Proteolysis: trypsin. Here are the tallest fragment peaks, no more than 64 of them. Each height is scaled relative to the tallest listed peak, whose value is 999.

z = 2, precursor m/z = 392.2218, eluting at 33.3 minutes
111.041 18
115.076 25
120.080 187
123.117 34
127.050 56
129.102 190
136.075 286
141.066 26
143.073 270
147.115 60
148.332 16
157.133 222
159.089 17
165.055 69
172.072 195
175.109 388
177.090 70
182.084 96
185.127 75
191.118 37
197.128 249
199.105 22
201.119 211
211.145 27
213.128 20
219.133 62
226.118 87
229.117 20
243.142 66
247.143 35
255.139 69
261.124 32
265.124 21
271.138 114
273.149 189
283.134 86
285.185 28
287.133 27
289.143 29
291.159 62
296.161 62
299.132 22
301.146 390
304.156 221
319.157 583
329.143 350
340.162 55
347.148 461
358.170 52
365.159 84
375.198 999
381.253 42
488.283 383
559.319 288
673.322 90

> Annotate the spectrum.
375.198  y3 +AER
488.283  y4 +L
559.319  y5 +A
296.161  b3 +(pyro)-QLA
287.133  y2-17
358.170  y3-17
197.128  a2

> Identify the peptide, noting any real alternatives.
(pyro)-QLALAER
Probability: 95%